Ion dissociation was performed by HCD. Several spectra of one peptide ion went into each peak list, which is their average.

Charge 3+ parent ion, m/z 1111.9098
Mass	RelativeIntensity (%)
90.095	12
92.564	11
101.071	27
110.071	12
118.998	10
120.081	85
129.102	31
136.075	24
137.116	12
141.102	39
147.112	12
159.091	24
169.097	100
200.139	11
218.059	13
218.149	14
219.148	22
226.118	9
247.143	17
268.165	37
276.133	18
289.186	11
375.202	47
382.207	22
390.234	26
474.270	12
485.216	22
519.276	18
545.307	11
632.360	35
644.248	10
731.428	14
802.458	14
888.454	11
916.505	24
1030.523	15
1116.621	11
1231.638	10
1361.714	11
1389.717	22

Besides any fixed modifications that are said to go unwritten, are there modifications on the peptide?
No reportable modification.

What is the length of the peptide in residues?
A total of 32 residues.

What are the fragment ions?
y1 at 147.112, y2 at 218.149, y3 at 289.186, y4 at 390.234, y5 at 519.276, y6 at 632.360, y7 at 731.428, y11 at 1116.621, y12 at 1231.638, y14 at 1389.717, b2 at 247.143, b3 at 375.202, b4 at 474.270, b5 at 545.307, b9 at 1030.523, b12 at 1361.714, y1-H2O at 129.102, y2-H2O at 200.139, a2 at 219.148, int PA-CO at 141.102, int PA at 169.097, int NC at 218.059, int PAV at 268.165, int FQ at 276.133, int PAVN at 382.207, int PAVNC at 485.216, immonium Q at 101.071, immonium F at 120.081

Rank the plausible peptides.
VFQVAKENNFALPAVNCVGTDSINAVLETAAK (confidence 99%)

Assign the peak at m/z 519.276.
The signal at m/z 519.276 is annotated y5: the last 5 residues (ETAAK), charge 1+.

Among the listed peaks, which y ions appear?
y1, y2, y3, y4, y5, y6, y7, y11, y12 and y14.

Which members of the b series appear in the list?
b2, b3, b4, b5, b9 and b12.

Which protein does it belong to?
Fructose-bisphosphate aldolase class 2 (fbaA, P0AB71), residues 21 to 52.